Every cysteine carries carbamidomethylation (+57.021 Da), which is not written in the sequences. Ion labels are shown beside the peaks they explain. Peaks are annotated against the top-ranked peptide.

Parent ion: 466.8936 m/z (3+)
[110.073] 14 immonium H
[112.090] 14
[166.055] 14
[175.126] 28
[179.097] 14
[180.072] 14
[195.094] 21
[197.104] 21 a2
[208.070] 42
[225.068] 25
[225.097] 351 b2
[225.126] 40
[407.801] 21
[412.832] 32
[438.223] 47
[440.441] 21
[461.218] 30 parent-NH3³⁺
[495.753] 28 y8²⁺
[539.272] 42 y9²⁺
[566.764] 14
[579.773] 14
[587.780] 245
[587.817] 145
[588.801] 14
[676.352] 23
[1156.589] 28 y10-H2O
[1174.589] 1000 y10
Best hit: SHPSNSLEESRR
Conf.: strong
PTMs: none; Calculated mass: 1397.6648 Da; Mass error: -4.1 ppm; Protein: Calpain catalytic domain-containing protein (T265_11348, A0A074YYZ2); Protein positions: 64-75; Order not shown by the fragments: S1-H2, N5-R12

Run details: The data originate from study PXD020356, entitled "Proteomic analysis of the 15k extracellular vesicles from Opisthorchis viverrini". The sample was taken from Opisthorchis viverrini. The study characterises the proteome of the larger extracellular vesicles (microvesicles pelleting at 15,000 g) released by the liver fluke Opisthorchis viverrini. Vesicles were split into surface-exposed peptides, luminal cargo and membrane-associated proteins, and each fraction was analysed by LC-MS/MS. Recorded for this sample: material: extracellular vesicles pelleting at 15,000 g (microvesicles); extract: EV cargo (luminal) proteins. For digestion, trypsin was used. Instrument: TripleTOF 6600.